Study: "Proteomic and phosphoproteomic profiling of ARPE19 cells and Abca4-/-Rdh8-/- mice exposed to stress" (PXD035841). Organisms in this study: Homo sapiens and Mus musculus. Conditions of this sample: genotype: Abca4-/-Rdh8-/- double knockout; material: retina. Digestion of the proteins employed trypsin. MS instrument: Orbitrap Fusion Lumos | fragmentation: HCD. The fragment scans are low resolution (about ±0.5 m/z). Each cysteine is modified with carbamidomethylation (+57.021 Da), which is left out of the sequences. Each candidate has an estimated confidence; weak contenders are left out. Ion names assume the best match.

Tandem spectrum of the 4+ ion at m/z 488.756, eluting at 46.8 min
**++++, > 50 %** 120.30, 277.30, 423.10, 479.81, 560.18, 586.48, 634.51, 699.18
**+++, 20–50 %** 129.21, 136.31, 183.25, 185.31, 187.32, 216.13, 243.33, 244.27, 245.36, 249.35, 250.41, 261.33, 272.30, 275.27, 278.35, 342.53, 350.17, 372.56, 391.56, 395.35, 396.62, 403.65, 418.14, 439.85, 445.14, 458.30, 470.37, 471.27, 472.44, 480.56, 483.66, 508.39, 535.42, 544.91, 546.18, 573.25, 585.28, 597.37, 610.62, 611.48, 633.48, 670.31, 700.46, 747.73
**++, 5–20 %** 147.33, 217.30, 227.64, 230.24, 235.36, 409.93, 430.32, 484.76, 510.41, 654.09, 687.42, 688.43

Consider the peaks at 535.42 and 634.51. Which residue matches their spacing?
The interval measures 99.09 and matches valine (V), residue mass 99.07.

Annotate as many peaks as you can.
y_2 = 244.27, y_4 = 535.42, y_5 = 634.51, y_8 2+ = 479.81, y_9 2+ = 560.18, y_10 2+ = 633.48, b_2 = 216.13, b_4 = 458.30, b_5 = 573.25, b_6 = 687.42, b_6-NH3 = 670.31, y_12 2+ or y_6 = 747.73, imm(F) = 120.30

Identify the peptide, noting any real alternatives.
SKELDNFCNPIVYKPK (prob. 0.99)